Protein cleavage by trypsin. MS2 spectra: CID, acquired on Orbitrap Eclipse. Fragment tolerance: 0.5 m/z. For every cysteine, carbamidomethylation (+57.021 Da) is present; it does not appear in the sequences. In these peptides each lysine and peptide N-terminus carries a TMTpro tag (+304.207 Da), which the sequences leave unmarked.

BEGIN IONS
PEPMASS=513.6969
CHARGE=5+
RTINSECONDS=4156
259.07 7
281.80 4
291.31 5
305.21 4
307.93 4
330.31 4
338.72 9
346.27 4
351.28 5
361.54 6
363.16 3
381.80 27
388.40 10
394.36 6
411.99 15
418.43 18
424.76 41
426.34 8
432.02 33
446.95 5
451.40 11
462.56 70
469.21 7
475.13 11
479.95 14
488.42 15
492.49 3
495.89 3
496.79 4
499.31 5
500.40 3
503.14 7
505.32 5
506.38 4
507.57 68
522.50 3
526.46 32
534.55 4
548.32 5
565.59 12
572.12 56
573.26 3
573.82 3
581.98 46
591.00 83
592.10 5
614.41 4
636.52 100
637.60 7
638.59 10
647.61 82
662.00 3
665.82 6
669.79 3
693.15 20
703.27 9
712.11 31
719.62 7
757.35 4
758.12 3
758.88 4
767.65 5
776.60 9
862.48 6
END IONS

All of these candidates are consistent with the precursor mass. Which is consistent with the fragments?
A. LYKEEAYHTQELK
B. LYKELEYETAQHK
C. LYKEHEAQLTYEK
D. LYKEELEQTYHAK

D, LYKEELEQTYHAK.

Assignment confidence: 99%
Assignments:
| m/z | ion |
|---|---|
| 451.40 | y1 +K |
| 522.50 | y2 +A |
| 411.99 | y4 2+ +YH |
| 462.56 | y5 2+ +T |
| 526.46 | y6 2+ +Q |
| 591.00 | y7 2+ +E |
| 647.61 | y8 2+ +L |
| 432.02 | y8 3+ |
| 712.11 | y9 2+ +E |
| 475.13 | y9 3+ |
| 776.60 | y10 2+ +E |
| 418.43 | b1 +L |
| 507.57 | b3 2+ +YK |
| 572.12 | b4 2+ +E |
| 636.52 | b5 2+ +E |
| 693.15 | b6 2+ +L |
| 638.59 | y8-H2O 2+ |